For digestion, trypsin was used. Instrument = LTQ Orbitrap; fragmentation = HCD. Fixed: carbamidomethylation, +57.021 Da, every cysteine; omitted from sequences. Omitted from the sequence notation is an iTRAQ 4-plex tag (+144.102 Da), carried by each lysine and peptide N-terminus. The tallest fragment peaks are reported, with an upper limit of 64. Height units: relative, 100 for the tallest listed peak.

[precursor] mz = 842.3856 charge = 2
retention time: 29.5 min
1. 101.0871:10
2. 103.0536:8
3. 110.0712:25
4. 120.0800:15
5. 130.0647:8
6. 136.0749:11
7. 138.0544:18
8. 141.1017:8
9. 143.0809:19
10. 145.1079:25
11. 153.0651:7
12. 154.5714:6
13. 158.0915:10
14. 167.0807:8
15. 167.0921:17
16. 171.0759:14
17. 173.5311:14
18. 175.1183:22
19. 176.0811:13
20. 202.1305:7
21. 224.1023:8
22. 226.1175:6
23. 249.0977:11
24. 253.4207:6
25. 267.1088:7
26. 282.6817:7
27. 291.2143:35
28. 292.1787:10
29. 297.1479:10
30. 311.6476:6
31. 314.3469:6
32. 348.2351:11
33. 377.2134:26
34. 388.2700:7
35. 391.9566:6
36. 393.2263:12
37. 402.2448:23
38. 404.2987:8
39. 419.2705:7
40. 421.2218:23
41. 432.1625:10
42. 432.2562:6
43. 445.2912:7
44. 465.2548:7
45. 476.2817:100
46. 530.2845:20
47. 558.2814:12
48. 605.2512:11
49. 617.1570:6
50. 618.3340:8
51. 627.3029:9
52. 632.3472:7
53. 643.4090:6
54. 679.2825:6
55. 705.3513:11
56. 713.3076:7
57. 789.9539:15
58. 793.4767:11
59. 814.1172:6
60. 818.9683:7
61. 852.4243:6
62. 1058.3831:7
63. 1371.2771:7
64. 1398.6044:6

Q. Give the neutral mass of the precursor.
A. 1682.757 Da, calculated as (m/z − 1.00728) × 2.

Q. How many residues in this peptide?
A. 12 residues in total.

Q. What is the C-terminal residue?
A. Arginine, symbol R.

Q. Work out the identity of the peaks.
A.
110.07	imm. H
120.08	imm. F
145.11	whole tag
158.09	y1-17
175.12	y1
292.18	b1
377.21	y3
393.23	a2
421.22	b2
476.28	y4
530.28	a3
558.28	b3
705.35	y6
852.42	y7

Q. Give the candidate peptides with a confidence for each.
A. {"FEHCNFNDVTTR": "99%"}

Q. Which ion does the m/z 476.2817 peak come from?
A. The ion y4 accounts for m/z 476.2817: the last 4 residues (VTTR), charge 1+.

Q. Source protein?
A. CD59 glycoprotein (CD59, P13987), residues 67 to 78.

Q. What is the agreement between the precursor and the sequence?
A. -1.6 ppm, based on a calculated m/z of 842.3869.

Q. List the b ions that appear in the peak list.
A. b1, b2 and b3.